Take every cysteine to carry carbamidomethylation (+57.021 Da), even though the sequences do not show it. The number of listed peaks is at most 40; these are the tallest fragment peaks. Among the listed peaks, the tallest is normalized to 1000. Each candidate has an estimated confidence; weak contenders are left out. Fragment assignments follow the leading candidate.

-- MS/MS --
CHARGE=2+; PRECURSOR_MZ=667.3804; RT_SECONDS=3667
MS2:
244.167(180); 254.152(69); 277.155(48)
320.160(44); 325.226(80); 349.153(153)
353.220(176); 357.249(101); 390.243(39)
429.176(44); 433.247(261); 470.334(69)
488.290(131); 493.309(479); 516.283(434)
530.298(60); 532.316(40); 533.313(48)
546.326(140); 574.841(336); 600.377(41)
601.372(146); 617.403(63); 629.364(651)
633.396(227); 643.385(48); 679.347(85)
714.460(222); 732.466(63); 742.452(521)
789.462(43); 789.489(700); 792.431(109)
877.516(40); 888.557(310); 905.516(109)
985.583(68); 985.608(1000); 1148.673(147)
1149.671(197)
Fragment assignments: 244.17 y(2); 357.25 y(3); 470.33 y(4); 633.40 y(5); 732.47 y(6); 789.49 y(7); 888.56 y(8); 985.61 y(9); 493.31 y(9) 2+; 1148.67 y(10); 574.84 y(10) 2+; 349.15 b(3); 429.18 b(4)-NH3; 254.15 internal-PVG; 277.16 internal-YI; 320.16 internal-GVY; 353.22 internal-PVGV; 433.25 internal-GVYI; 516.28 internal-PVGVY; 629.36 internal-PVGVYI; 1149.67 y(10) isotope
Best hit: GQYPVGVYILPK 99%
Molecular formula: C65H100N14O16 | Calculated mass: 1332.7442 Da | Precursor error: +1.6 ppm | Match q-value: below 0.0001

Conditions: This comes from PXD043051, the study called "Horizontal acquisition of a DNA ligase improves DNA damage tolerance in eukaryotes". The sample was obtained from Adineta vaga. Sample details: material: whole animal soluble protein extract. Proteolysis: trypsin. Which instrument? timsTOF Pro.